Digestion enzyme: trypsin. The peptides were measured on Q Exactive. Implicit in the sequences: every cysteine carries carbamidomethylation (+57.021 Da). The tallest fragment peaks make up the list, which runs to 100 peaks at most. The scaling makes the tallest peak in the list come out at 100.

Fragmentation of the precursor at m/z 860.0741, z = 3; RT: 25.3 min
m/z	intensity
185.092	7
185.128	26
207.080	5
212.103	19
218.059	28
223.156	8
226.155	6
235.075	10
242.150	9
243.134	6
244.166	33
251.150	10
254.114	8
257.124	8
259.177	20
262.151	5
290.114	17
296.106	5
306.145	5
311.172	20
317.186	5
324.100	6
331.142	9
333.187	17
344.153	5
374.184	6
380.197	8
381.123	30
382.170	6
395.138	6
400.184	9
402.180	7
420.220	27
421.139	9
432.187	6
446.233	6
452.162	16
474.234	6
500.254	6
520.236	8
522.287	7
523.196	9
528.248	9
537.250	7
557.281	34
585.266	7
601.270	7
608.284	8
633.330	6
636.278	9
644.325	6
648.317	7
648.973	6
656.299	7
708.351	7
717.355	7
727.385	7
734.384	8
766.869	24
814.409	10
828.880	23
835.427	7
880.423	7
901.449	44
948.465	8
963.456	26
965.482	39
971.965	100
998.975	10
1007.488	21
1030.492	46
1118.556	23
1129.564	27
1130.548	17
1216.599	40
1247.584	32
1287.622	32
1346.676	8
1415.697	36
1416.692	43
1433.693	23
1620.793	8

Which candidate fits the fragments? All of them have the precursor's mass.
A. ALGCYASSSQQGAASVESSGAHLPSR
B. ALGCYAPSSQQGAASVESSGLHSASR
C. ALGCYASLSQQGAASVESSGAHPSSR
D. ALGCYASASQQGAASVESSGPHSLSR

(B)

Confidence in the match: 99%
Annotated peaks:
262.15  y2
333.19  y3
420.22  y4
557.28  y5
727.39  y7
814.41  y8
901.45  y9
1030.49  y10
1129.56  y11
1216.60  y12
1287.62  y13
644.33  y13 2+
1415.70  y15
708.35  y15 2+
971.97  y20 2+
1007.49  y21 2+
185.13  b2
242.15  b3
402.18  b4
636.28  b6
963.46  y20-NH3 2+
998.98  y21-NH3 2+
374.18  a4
608.28  a6
185.09  int. PS
218.06  int. GC
223.16  int. LH-CO
251.15  int. LH
257.12  int. QQ
296.11  int. CY-CO
324.10  int. CY
331.14  int. LGC
381.12  int. GCY
395.14  int. CYA
400.18  int. PSSQ
452.16  int. GCYA
585.27  int. PSSQQG
1416.69  y15 M+1